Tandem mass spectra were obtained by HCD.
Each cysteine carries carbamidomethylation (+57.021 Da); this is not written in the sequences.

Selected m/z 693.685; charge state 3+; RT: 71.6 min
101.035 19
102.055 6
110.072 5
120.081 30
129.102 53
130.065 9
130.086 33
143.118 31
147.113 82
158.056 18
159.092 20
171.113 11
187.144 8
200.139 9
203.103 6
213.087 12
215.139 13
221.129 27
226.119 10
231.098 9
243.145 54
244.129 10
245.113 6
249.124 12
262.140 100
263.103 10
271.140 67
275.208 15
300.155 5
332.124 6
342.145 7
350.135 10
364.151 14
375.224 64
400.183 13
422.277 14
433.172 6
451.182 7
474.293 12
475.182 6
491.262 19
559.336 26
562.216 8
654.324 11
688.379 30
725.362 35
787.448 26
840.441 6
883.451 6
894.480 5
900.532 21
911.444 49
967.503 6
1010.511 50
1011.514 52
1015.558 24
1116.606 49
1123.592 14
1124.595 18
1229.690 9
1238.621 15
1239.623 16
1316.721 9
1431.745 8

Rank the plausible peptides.
[+43.0058]-GGLETFDSLTDLVEHFKK [99%]

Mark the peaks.
m/z 101.035: b1
m/z 102.055: immonium E
m/z 110.072: immonium H
m/z 120.081: immonium F
m/z 129.102: y1-H2O
m/z 130.086: y1-NH3
m/z 143.118: int. GL-CO
m/z 147.113: y1
m/z 158.056: b2
m/z 171.113: int. GL
m/z 187.144: int. LT-CO
m/z 203.103: int. ET-CO
m/z 213.087: int. ET-H2O
m/z 215.139: int. LT
m/z 221.129: int. TF-CO
m/z 231.098: int. ET
m/z 243.145: a3
m/z 249.124: int. TF
m/z 263.103: int. FD
m/z 271.140: b3
m/z 275.208: y2
m/z 300.155: int. GLE
m/z 332.124: int. FDS-H2O
m/z 350.135: int. FDS
m/z 364.151: int. TFD
m/z 400.183: b4
m/z 422.277: y3
m/z 451.182: int. TFDS
m/z 559.336: y4
m/z 688.379: y5
m/z 787.448: y6
m/z 840.441: y14 2+
m/z 900.532: y7
m/z 1015.558: y8
m/z 1116.606: y9
m/z 1229.690: y10
m/z 1316.721: y11
m/z 1431.745: y12

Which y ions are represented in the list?
y1, y2, y3, y4, y5, y6, y7, y8, y9, y10, y11, y12 and y14.

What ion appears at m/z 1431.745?
The m/z 1431.745 peak is y12, meaning the last 12 residues (DSLTDLVEHFKK), charge 1+.

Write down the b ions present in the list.
b1, b2, b3 and b4.

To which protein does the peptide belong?
Tyrosine-protein phosphatase non-receptor type 6 (PTPN6, P29350), residues 179 to 196.